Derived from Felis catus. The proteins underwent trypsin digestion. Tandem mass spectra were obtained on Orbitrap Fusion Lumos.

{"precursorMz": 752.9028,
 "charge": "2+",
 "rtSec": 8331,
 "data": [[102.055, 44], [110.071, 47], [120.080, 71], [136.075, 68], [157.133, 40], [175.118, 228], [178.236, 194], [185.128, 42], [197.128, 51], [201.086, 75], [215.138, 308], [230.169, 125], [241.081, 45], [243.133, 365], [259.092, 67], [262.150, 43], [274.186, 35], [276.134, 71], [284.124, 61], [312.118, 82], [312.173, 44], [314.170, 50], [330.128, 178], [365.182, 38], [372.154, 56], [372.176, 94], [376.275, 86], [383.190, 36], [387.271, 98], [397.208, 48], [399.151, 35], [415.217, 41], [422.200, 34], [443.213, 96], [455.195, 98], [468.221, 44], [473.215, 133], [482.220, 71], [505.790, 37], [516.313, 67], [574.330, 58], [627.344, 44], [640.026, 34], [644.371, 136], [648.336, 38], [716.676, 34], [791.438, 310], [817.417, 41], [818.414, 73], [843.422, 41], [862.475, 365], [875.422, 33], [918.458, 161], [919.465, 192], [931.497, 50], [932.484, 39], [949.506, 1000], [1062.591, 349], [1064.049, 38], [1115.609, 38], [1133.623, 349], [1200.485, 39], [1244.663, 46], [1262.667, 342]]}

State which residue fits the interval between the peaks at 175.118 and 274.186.
The interval measures 99.068 and matches valine (V), residue mass 99.068.

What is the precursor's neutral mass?
The expression (m/z − 1.00728) × 2 evaluates to 1503.791 Da.

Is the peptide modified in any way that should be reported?
Nope.

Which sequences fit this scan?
{"IEEALSAFQELVR": "very strong"}

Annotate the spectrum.
Imm-E at 102.055; Imm-F at 120.080; internal AL-CO at 157.133; y1 at 175.118; internal AL at 185.128; internal EA at 201.086; a2 at 215.138; internal EE-H2O at 241.081; b2 at 243.133; internal EE at 259.092; y2 at 274.186; internal FQ at 276.134; internal EEA-H2O at 312.118; internal EAL at 314.170; internal EEA at 330.128; b3 at 372.176; y3 at 387.271; a4 at 415.217; b4 at 443.213; y4 at 516.313; y5-NH3 at 627.344; y5 at 644.371; y6 at 791.438; b8-H2O at 843.422; y7 at 862.475; y8-H2O at 931.497; y8-NH3 at 932.484; y8 at 949.506; y9 at 1062.591; y10-H2O at 1115.609; y10 at 1133.623; y11-H2O at 1244.663; y11 at 1262.667

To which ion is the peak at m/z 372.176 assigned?
What appears at m/z 372.176 is b3, namely the first 3 residues (IEE), charge 1+.

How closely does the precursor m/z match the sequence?
Calc. m/z 752.9039, error -1.5 ppm.